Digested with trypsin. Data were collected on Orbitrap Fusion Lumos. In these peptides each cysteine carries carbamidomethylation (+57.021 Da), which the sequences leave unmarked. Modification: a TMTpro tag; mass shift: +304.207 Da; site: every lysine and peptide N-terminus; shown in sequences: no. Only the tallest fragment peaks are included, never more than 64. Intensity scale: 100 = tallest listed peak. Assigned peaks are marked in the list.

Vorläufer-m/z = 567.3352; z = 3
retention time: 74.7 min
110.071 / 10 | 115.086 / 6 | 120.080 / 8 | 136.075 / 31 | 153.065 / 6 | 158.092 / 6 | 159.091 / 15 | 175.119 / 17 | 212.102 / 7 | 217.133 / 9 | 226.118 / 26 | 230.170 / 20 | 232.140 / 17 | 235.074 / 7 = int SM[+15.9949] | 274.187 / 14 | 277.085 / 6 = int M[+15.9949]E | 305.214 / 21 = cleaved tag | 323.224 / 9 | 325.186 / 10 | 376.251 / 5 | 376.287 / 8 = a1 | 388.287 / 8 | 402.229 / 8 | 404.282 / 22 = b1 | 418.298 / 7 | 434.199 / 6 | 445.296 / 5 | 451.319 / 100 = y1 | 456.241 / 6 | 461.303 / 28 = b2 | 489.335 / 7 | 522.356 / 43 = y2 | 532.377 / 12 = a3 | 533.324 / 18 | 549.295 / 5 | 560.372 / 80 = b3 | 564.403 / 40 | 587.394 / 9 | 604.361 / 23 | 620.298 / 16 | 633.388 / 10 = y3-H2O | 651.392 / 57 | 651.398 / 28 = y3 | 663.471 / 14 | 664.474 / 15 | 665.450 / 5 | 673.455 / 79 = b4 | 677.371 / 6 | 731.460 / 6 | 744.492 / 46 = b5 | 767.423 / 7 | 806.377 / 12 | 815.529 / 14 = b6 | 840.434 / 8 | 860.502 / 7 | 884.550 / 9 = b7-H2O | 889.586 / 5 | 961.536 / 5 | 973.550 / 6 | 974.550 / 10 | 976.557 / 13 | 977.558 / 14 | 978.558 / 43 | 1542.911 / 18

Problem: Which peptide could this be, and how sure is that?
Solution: VGVLAASM[+15.9949]EAK
Confidence: almost certain
Likely co-fragmented peptide: VEAYQWSVSDGR, 3+, precursor 567.62. Ions: y1 175.119, y2 232.140, y4 434.199, b2 533.324, b3 604.361, y6 620.298, b4 767.423, y7 806.377